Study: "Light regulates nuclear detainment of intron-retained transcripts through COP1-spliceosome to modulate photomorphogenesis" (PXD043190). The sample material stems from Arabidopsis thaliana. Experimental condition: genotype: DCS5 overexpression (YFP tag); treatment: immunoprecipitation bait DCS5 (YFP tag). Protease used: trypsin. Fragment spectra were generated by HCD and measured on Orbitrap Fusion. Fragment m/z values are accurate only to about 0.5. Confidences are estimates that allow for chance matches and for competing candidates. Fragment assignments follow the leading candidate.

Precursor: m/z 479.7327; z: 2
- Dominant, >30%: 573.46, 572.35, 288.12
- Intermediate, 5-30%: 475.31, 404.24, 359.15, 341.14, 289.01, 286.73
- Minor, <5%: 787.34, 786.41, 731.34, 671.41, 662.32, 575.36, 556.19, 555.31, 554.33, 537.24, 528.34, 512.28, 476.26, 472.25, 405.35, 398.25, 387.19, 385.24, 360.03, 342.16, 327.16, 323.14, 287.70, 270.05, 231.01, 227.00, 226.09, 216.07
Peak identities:
m/z 404.24: y4
m/z 475.31: y5
m/z 572.35: y6
m/z 286.73: y6++
m/z 671.41: y7
m/z 786.41: y8
m/z 288.12: b3
m/z 554.33: y6-H2O
m/z 270.05: b3-H2O
m/z 359.15: a4
m/z 405.35: y4 isotope
m/z 476.26: y5 isotope
m/z 573.46: y6 isotope
m/z 787.34: y8 isotope
Assignment: GDDVPAGTAR
Assignment confidence: firm
Modified residues: none
Elemental formula: C38H63N13O16
Calculated mass: 957.4516 Da
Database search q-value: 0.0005